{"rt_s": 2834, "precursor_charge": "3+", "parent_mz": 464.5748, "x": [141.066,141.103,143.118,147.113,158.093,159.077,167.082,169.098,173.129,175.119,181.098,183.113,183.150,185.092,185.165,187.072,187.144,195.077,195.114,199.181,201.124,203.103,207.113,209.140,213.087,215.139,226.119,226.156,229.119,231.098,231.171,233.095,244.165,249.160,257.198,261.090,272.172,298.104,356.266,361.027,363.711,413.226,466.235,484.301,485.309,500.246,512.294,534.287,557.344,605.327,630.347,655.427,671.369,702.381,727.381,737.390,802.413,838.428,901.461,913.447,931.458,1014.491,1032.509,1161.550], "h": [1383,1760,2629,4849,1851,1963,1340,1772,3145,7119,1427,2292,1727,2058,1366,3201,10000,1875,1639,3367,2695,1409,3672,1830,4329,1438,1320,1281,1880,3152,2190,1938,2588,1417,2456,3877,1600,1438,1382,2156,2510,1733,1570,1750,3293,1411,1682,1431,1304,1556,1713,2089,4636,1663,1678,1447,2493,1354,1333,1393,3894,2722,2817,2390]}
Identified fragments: y2 231.171, b2 257.198, b3 356.266, b8(2+) 466.235, b4 485.309, b6 671.369, b7 802.413, b8-18 913.447, b8 931.458, b9-18 1014.491, b9 1032.509, b10 1161.550
Suggested sequence: KKVEGEMETEVI (prob. 99%)
Mods: none
Explained intensity: 21%
Bonds covered: 8 of 11
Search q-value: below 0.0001
Stretches of unproven order: G5-E6, V11-I12

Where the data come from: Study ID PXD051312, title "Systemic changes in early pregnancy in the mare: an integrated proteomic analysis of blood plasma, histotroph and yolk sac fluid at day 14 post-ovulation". The sample originates from Equus caballus. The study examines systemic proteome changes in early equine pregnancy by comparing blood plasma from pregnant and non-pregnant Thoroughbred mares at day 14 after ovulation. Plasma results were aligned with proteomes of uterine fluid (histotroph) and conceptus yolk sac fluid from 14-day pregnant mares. Digestion protease: trypsin. Ions fragmented via HCD.